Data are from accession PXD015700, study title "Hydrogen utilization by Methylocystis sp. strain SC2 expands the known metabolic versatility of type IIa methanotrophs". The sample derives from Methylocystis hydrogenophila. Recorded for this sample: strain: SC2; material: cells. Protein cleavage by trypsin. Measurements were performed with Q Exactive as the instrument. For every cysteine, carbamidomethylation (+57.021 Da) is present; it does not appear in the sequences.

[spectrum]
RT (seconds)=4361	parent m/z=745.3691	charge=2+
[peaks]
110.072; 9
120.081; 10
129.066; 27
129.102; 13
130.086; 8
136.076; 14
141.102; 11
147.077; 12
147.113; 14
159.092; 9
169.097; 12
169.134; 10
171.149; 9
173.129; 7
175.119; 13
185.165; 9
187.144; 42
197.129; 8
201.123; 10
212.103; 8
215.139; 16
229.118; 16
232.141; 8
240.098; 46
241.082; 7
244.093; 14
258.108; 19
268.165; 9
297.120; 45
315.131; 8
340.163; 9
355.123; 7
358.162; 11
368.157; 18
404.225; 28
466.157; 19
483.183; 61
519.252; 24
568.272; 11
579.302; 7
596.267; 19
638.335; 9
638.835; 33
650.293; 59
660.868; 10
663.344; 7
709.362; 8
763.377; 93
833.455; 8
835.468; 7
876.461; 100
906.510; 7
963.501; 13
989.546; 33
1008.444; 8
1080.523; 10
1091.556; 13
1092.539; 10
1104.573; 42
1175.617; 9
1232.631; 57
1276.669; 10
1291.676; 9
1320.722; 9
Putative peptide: EQGADILLMDTAGR
P(correct): 0.99
Calculated mass: 1488.7242 Da
Precursor mass error: -0.4 ppm
Precursor neutral mass: 1488.724 Da
Ions assigned: 129.066 is int. GA | 175.119 is y1 | 201.123 is int. DI-28 | 229.118 is int. DI | 232.141 is y2 | 240.098 is b2-18 | 241.082 is b2-17 | 244.093 is int. GAD | 258.108 is b2 | 297.120 is b3-18 | 315.131 is b3 | 368.157 is b4-18 | 404.225 is y4 | 483.183 is b5-18 | 519.252 is y5 | 579.302 is y11-18^2 | 596.267 is b6-18 | 650.293 is y6 | 763.377 is y7 | 876.461 is y8 | 989.546 is y9 | 1104.573 is y10 | 1175.617 is y11 | 1232.631 is y12